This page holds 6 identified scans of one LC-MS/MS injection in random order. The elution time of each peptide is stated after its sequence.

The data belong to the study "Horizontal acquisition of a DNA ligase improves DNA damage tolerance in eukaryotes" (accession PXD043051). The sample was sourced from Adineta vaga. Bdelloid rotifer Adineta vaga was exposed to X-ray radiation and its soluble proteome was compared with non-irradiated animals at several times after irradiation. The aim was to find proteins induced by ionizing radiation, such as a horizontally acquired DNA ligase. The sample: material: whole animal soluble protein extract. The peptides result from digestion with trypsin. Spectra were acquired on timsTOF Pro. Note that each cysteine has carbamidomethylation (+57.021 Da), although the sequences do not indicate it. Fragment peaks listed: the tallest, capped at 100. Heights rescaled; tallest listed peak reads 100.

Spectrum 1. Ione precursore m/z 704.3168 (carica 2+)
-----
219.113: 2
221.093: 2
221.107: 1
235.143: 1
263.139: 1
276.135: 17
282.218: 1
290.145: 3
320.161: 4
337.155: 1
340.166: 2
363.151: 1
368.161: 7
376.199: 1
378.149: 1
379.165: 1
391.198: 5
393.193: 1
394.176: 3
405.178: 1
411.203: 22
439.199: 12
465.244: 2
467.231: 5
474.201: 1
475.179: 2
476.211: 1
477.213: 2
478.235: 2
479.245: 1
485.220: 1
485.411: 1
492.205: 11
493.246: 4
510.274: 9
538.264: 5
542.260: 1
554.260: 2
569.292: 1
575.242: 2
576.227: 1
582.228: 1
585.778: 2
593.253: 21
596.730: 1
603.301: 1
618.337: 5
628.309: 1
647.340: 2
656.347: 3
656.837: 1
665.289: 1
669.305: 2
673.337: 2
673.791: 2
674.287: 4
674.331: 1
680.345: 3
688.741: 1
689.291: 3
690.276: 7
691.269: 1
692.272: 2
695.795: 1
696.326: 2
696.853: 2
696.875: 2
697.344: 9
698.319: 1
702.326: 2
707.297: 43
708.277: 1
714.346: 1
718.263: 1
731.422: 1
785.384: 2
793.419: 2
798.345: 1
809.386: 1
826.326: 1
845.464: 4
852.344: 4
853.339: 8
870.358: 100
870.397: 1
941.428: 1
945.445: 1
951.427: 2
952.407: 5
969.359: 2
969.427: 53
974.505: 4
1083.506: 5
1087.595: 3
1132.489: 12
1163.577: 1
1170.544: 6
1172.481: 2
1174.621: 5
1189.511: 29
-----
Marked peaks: 290.145 [y2 +DR], 405.178 [y3 +D], 492.205 [y4 +S], 593.253 [y5 +T], 707.297 [y6 +N], 870.358 [y7 +Y], 969.427 [y8 +V], 485.220 [y8(2+)], 1132.489 [y9 +Y], 1189.511 [y10 +G], 219.113 [b2 +AF], 276.135 [b3 +G], 439.199 [b4 +Y], 538.264 [b5 +V], 474.201 [y4-H2O], 475.179 [y4-NH3], 575.242 [y5-H2O], 576.227 [y5-NH3], 689.291 [y6-H2O], 690.276 [y6-NH3], 852.344 [y7-H2O], 853.339 [y7-NH3], 951.427 [y8-H2O], 952.407 [y8-NH3], 476.211 [y8-H2O(2+)], 1172.481 [y10-NH3], 798.345 [b7-NH3], 411.203 [a4], 510.274 [a5], 695.795 [prec-NH3(2+)], 221.093 [int. GY], 235.143 [int. YV-CO], 263.139 [int. YV], 320.161 [int. GYV], 368.161 [int. FGY], 467.231 [int. FGYV]
Candidate: AFGYVYNTSDDR
Certainty: firm
Not ruled out: nothing close
Elution time: 38.2 minutes

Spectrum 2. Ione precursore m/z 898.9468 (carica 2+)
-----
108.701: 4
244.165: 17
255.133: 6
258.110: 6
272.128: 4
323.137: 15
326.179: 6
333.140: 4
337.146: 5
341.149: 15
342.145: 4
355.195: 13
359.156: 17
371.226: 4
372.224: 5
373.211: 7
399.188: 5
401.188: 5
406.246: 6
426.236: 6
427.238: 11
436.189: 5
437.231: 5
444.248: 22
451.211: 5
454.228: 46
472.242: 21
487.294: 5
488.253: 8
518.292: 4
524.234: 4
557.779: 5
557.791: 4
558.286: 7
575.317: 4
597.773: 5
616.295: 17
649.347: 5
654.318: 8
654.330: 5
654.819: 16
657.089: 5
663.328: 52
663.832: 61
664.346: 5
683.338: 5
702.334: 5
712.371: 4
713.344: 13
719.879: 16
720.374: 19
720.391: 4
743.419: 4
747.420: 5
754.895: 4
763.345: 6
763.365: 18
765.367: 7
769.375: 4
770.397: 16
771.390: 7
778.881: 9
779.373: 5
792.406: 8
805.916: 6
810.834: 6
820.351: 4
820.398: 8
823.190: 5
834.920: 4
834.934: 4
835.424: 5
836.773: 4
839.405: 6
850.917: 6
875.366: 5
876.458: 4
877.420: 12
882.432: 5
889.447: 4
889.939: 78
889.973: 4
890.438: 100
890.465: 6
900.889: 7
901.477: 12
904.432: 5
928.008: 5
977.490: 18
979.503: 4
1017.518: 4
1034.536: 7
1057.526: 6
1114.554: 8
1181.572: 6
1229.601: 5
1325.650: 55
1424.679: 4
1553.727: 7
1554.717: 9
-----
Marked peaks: 244.165 [y2 +PK], 373.211 [y3 +E], 616.295 [y5 +EN], 763.365 [y6 +F], 876.458 [y7 +L], 977.490 [y8 +T], 1114.554 [y9 +H], 557.779 [y9(2+)], 1325.650 [y11 +PN], 663.328 [y11(2+)], 719.879 [y12(2+) +L], 770.397 [y13(2+) +T], 805.916 [y14(2+) +A], 258.110 [b3 +EGA], 359.156 [b4 +T], 472.242 [b5 +L], 683.338 [b7 +PN], 820.398 [b8 +H], 1034.536 [b10 +TL], 1424.679 [b13 +FEN], 1553.727 [b14 +E], 355.195 [y3-H2O], 654.318 [y11-H2O(2+)], 654.819 [y11-NH3(2+)], 341.149 [b4-H2O], 454.228 [b5-H2O], 904.432 [b9-NH3], 1017.518 [b10-NH3], 444.248 [a5], 792.406 [a8], 889.939 [prec-H2O(2+)], 890.438 [prec-NH3(2+)], 426.236 [int. TLPN], 558.286 [y9(2+) isotope], 663.832 [y11(2+) isotope], 720.374 [y12(2+) isotope]
Candidate: EGATLPNHTLFENEPK
Certainty: firm
Not ruled out: nothing close
Elution time: 41.7 minutes

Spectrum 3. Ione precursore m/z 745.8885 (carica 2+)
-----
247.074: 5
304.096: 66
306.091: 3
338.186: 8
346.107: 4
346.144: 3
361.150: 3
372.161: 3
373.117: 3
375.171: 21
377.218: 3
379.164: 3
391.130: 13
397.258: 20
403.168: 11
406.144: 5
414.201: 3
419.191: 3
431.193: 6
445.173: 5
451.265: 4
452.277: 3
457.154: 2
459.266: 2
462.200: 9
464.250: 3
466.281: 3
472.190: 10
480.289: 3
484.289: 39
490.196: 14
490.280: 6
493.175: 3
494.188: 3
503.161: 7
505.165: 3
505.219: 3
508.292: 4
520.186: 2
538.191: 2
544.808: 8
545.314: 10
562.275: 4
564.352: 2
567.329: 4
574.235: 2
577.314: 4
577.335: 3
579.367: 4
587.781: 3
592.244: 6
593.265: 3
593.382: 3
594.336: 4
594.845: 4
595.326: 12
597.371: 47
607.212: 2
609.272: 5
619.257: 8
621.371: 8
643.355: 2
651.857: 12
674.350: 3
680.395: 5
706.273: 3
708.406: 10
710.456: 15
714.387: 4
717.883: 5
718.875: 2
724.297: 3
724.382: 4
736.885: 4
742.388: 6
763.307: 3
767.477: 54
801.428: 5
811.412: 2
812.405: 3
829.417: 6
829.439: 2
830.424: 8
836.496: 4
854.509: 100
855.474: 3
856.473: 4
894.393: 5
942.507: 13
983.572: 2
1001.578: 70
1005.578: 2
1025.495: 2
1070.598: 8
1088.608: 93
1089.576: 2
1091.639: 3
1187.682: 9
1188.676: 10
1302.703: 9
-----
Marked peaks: 397.258 [y3 +HIK], 484.289 [y4 +S], 597.371 [y5 +L], 710.456 [y6 +I], 767.477 [y7 +G], 854.509 [y8 +S], 1001.578 [y9 +F], 1088.608 [y10 +S], 544.808 [y10(2+)], 1187.682 [y11 +V], 1302.703 [y12 +D], 651.857 [y12(2+)], 304.096 [b3 +GMD], 403.168 [b4 +V], 490.196 [b5 +S], 724.297 [b7 +FS], 466.281 [y4-H2O], 579.367 [y5-H2O], 836.496 [y8-H2O], 983.572 [y9-H2O], 1070.598 [y10-H2O], 472.190 [b5-H2O], 619.257 [b6-H2O], 763.307 [b8-H2O], 375.171 [a4], 462.200 [a5], 736.885 [prec-H2O(2+)], 247.074 [int. MD], 346.144 [int. MDV], 379.164 [int. SFSG], 451.265 [int. ILSH], 545.314 [y10(2+) isotope], 1188.676 [y11 isotope]
Candidate: GMDVSFSGILSHIK
Certainty: firm
Not ruled out: nothing close
Elution time: 73.6 minutes

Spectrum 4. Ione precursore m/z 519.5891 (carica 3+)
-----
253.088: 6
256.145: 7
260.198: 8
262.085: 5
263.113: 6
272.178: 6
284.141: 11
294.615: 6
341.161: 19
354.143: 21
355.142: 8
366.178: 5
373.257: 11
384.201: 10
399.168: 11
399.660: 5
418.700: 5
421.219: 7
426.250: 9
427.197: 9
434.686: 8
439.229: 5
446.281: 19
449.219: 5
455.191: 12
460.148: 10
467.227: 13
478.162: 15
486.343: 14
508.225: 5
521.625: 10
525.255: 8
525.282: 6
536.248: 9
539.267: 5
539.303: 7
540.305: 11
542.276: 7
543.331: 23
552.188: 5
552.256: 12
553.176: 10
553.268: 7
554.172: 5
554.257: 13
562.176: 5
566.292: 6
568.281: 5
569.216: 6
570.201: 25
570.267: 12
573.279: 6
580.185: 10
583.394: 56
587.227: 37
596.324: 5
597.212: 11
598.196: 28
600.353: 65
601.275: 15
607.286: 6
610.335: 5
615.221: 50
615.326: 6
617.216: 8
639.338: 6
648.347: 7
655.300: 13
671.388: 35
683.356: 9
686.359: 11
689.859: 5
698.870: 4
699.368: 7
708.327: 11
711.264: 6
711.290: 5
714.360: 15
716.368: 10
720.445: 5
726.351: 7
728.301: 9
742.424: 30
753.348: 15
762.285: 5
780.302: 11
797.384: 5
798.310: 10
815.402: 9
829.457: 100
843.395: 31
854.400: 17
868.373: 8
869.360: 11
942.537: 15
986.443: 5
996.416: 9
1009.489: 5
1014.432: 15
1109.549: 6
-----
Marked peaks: 260.198 [y2 +LK], 446.281 [y3 +W], 543.331 [y4 +P], 600.353 [y5 +G], 671.388 [y6 +A], 742.424 [y7 +A], 829.457 [y8 +S], 942.537 [y9 +I], 540.305 [y10(2+) +H], 648.347 [y12(2+) +TD], 698.870 [y13(2+) +T], 262.085 [b2 +CT], 478.162 [b4 +TD], 615.221 [b5 +H], 728.301 [b6 +I], 1014.432 [b10], 639.338 [y12-H2O(2+)], 689.859 [y13-H2O(2+)], 460.148 [b4-H2O], 597.212 [b5-H2O], 399.168 [b7-H2O(2+)], 868.373 [b8-H2O], 434.686 [b8-H2O(2+)], 996.416 [b10-H2O], 587.227 [a5], 986.443 [a10], 341.161 [int. GPW], 354.143 [int. TDH], 366.178 [int. DHI], 455.191 [int. TTDH], 467.227 [int. TDHI], 699.368 [y13(2+) isotope]
Candidate: CTTDHISAAGPWLK
Certainty: firm
Not ruled out: nothing close
Elution time: 40.5 minutes

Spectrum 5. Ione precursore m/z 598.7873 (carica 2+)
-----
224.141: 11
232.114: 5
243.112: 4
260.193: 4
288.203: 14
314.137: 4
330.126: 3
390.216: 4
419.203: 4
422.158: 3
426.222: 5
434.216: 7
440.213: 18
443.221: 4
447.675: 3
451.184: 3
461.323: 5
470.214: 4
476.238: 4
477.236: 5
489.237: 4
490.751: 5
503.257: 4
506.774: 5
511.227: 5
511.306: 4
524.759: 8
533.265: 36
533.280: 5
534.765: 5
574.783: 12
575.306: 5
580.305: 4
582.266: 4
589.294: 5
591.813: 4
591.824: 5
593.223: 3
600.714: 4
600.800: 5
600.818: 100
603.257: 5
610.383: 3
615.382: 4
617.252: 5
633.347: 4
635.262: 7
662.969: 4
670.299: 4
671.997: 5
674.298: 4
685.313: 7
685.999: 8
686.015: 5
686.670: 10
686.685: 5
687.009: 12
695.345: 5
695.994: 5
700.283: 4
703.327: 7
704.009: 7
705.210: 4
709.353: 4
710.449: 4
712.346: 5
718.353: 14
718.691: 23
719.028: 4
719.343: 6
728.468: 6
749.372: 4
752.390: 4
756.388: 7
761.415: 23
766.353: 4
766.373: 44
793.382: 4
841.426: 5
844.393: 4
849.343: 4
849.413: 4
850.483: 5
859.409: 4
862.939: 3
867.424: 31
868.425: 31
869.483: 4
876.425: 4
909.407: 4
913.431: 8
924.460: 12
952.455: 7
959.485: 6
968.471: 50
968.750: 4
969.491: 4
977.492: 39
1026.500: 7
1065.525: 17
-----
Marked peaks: 288.203 [y2 +LR], 580.305 [y4 +EY], 709.353 [y5 +E], 766.373 [y6 +G], 867.424 [y7 +T], 434.216 [y7(2+)], 968.471 [y8 +T], 1065.525 [y9 +P], 533.265 [y9(2+)], 617.252 [b6], 849.413 [y7-H2O], 524.759 [y9-NH3(2+)], 470.214 [b5-H2O], 422.158 [int. EEY], 868.425 [y7 isotope]
Candidate: MPTTGEEYLR
Certainty: firm
Not ruled out: nothing close
Elution time: 34.2 minutes

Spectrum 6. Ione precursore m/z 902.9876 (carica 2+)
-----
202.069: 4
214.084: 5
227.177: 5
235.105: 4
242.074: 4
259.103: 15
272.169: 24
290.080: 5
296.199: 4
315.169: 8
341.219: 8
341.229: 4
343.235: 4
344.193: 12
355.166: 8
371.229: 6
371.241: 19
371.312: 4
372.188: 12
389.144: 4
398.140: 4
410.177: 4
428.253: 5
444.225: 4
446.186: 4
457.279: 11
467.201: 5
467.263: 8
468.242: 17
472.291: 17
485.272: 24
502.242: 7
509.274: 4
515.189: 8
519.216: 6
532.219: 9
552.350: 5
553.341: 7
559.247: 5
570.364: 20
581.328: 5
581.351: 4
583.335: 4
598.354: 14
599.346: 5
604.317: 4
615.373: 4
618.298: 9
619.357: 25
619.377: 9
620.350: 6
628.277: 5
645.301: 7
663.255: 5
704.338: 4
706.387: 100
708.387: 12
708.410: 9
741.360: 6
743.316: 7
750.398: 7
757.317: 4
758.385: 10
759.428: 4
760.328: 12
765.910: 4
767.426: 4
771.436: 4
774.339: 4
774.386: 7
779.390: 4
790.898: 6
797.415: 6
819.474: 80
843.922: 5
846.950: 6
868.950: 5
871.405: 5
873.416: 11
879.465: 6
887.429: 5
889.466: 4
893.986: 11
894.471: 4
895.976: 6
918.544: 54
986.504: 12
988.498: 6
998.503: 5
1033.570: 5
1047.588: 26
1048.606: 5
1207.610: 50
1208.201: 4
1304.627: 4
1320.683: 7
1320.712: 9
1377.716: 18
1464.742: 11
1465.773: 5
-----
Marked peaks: 272.169 [y2 +PR], 371.241 [y3 +V], 472.291 [y4 +T], 619.357 [y5 +F], 706.387 [y6 +S], 819.474 [y7 +I], 918.544 [y8 +V], 1047.588 [y9 +E], 1207.610 [y10 +C], 604.317 [y10(2+)], 1320.712 [y11 +L], 1377.716 [y12 +G], 1464.742 [y13 +S], 227.177 [b2 +LL], 341.219 [b3 +N], 428.253 [b4 +S], 485.272 [b5 +G], 598.354 [b6 +L], 758.385 [b7 +C], 887.429 [b8 +E], 986.504 [b9 +V], 467.263 [b5-H2O], 468.242 [b5-NH3], 581.328 [b6-NH3], 741.360 [b7-NH3], 457.279 [a5], 570.364 [a6], 893.986 [prec-H2O(2+)], 894.471 [prec-NH3(2+)], 259.103 [int. NSG], 290.080 [int. CE], 315.169 [int. LNS], 372.188 [int. LNSG]
Candidate: LLNSGLCEVISFTVPR
Certainty: firm
Not ruled out: nothing close
Elution time: 84.1 minutes